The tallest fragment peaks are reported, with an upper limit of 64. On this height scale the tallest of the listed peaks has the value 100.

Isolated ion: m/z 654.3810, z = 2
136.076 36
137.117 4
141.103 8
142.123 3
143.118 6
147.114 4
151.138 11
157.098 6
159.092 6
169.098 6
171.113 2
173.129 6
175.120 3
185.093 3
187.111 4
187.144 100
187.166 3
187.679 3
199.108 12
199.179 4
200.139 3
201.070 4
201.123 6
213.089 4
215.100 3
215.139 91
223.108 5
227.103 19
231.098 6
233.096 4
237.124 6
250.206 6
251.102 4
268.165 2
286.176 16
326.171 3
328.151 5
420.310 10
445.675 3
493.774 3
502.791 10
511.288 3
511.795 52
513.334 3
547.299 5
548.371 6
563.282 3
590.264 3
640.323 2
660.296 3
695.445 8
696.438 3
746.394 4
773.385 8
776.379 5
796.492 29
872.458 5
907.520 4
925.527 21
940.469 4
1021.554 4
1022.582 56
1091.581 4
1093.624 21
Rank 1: TLAPETFQGLVK[Label:2H(4)] (confidence 99%)
Formula: C60H94[2H]4N14O18
Precursor mass error: +3.0 ppm
Bonds covered: 9 of 11
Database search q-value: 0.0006
Protein match: Reticulon-4 receptor-like 1 (RTN4RL1, Q86UN2)
Protein positions: 115-126
Measured neutral mass: 1306.747 Da
Peak annotations: internal AP-CO (141.103), internal GL-CO (143.118), y(1) (151.138), internal AP (169.098), internal GL (171.113), a(2) (187.144), internal PE-CO (199.108), internal ET-H2O (213.089), b(2) (215.139), internal PE (227.103), internal ET (231.098), y(2) (250.206), b(3)-H2O (268.165), b(3) (286.176), internal PET (328.151), y(4) (420.310), y(9)-H2O^2 (502.791), y(9)^2 (511.795), y(5) (548.371), internal PETFQG (660.296), y(6) (695.445), y(7) (796.492), y(8)-H2O (907.520), y(8) (925.527), y(9) (1022.582), y(10) (1093.624)

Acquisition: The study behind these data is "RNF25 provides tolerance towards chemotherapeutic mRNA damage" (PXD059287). Sample organism: Homo sapiens. Sample conditions: strain: HAP1; material: cells; dose: 5 µM; time: 4 hours; extract: diGly (ubiquitin remnant) peptide enrichment. For digestion, trypsin was used. Instrument = Q Exactive Plus; fragmentation = HCD.